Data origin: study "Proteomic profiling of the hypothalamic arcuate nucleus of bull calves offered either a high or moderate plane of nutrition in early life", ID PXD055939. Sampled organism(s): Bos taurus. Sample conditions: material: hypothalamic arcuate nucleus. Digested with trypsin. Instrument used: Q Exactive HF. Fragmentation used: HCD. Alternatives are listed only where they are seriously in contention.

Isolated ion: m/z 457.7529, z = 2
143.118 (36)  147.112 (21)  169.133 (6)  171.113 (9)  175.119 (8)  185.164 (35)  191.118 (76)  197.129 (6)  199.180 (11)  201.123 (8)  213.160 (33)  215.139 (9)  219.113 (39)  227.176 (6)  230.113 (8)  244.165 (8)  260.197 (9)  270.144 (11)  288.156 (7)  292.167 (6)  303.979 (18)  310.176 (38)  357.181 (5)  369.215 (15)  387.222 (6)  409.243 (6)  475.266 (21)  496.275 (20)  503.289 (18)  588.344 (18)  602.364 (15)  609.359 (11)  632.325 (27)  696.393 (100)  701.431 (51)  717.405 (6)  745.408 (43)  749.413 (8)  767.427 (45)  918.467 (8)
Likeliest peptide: FASLSVYK
Est. probability: 0.99
Modifications: none | Formula: C44H67N9O12 | Calculated monoisotopic mass: 913.4909 Da | Error: +0.4 ppm | Bond coverage: 7 of 7 | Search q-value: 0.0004 | Protein match: Beta-2-glycoprotein 1 (APOH, P17690)
Assignments:
- 147.112: y1
- 310.176: y2
- 409.243: y3
- 496.275: y4
- 609.359: y5
- 696.393: y6
- 767.427: y7
- 219.113: b2
- 292.167: y2-H2O
- 749.413: y7-H2O
- 191.118: a2
- 201.123: int SL
- 270.144: int SLS-H2O
- 288.156: int SLS
- 387.222: int SLSV